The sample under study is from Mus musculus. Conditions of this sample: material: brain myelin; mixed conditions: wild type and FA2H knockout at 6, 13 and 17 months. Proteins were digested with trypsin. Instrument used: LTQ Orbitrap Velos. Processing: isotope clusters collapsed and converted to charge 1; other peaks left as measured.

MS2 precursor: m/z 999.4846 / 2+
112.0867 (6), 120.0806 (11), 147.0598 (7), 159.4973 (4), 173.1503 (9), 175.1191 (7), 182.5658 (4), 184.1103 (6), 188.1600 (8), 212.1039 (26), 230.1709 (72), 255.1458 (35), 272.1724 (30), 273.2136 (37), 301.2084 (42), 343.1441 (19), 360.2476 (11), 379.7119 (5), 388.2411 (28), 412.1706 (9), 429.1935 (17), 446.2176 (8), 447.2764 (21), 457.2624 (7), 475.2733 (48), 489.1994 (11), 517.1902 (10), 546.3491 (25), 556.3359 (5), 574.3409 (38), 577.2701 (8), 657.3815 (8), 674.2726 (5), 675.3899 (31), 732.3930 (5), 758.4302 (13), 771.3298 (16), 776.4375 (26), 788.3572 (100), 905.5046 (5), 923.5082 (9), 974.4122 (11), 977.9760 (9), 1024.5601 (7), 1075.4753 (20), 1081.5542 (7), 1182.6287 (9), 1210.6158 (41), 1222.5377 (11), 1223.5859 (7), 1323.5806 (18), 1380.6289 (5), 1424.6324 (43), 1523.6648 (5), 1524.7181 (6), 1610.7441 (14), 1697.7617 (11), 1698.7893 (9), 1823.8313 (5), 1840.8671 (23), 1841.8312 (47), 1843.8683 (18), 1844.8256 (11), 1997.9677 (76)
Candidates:
#1 [TMT6plex]-ASSVTTFTGEPNMC[Propionamide]PR [0.99]
Chemical formula: C81[13C]4H137N22[15N]O28S2 | Monoisotopic mass: 1996.9549 Da | Error: -0.1 ppm | Matched intensity: 82% | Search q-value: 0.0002 | Protein's organism: Mus musculus | Order not shown by the fragments: G9-E10, P11-M13
Fragment assignments:
112.0867: Imm-R-NH3
120.0806: Imm-F
175.1191: y1
184.1103: internal-PN-CO
212.1039: internal-PN
230.1709: intact tag
255.1458: y2-NH3
272.1724: y2
273.2136: a1
301.2084: b1
343.1441: internal-PNM
360.2476: a2
388.2411: b2
429.1935: y3-NH3
446.2176: y3
447.2764: a3
457.2624: b3-H2O
475.2733: b3
517.1902: internal-PNMC[Propionamide]
546.3491: a4
556.3359: b4-H2O
574.3409: b4
657.3815: b5-H2O
674.2726: y5-NH3
675.3899: b5
758.4302: b6-H2O
771.3298: y6-NH3
776.4375: b6
788.3572: y6
905.5046: b7-H2O
923.5082: b7
974.4122: y8
1024.5601: b8
1075.4753: y9
1182.6287: a10
1210.6158: b10
1222.5377: y10
1323.5806: y11
1424.6324: y12
1610.7441: y14
1697.7617: y15
1997.9677: prec